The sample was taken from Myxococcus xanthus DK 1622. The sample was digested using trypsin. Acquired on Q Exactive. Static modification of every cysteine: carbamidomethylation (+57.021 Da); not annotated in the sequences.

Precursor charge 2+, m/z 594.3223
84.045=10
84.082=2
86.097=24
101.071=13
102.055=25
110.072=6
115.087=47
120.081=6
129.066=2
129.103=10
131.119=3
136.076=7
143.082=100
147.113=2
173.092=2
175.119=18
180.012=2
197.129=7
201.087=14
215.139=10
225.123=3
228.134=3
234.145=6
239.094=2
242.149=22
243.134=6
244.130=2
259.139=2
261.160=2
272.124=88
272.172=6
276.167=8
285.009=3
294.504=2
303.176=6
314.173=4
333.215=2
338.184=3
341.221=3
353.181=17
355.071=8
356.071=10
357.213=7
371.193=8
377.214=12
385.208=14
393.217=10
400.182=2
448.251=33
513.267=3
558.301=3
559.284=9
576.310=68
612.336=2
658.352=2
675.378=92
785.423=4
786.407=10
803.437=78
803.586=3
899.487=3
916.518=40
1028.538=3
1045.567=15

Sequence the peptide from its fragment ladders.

The 2+ precursor at m/z 594.3223 corresponds to a neutral mass of 1186.630 Da.

y-ion series, C-terminus onward, starting at 19.018 (water plus a proton):
y1 175.119: +156.101 = R
y2 276.167: +101.048 = T
y3 377.214: +101.047 = T
y4 448.251: +71.037 = A
y5 576.310: +128.059 = Q
y6 675.378: +99.068 = V
y7 803.437: +128.059 = Q
y8 916.518: +113.081 = L/I
y9 1045.567: +129.049 = E
The gap from the last y ion to the whole peptide (MH+) is 142.07, which corresponds to maybe A + A

b ladder as read from the N-terminus, with a proton (1.007) as the base:
b2 143.082: +142.075 = maybe A + A
b3 272.124: +129.042 = E
b4 385.208: +113.084 = L/I
b5 513.267: +128.059 = Q
b6 612.336: +99.069 = V

These singly charged ions give only part of the sequence: [gap 142.075]ELQVQATTR. Read L as L or I.

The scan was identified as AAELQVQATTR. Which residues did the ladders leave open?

AA weighs 142.074, for the gap of 142.075.
Peptide mass: 1186.631 Da (calculated).

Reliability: very high
Ions assigned: 175.12 = y1+ +R, 276.17 = y2+ +T, 377.21 = y3+ +T, 448.25 = y4+ +A, 576.31 = y5+ +Q, 675.38 = y6+ +V, 803.44 = y7+ +Q, 916.52 = y8+ +L, 1045.57 = y9+ +E, 143.08 = b2+ +AA, 272.12 = b3+ +E, 385.21 = b4+ +L, 513.27 = b5+ +Q, 612.34 = b6+ +V, 259.14 = y2-NH3+, 558.30 = y5-H2O+, 559.28 = y5-NH3+, 658.35 = y6-NH3+, 785.42 = y7-H2O+, 786.41 = y7-NH3+, 393.22 = y7-H2O++, 899.49 = y8-NH3+, 1028.54 = y9-NH3+, 115.09 = a2+, 244.13 = a3+, 357.21 = a4+, 173.09 = internal AT, 201.09 = internal AE, 215.14 = internal EL-CO, 225.12 = internal EL-H2O, 228.13 = internal QV, 242.15 = internal LQ, 243.13 = internal EL, 314.17 = internal AEL, 353.18 = internal ELQ-H2O, 371.19 = internal ELQ, 84.05 = imm(E-H2O), 86.10 = imm(L/I), 101.07 = imm(Q), 102.06 = imm(E)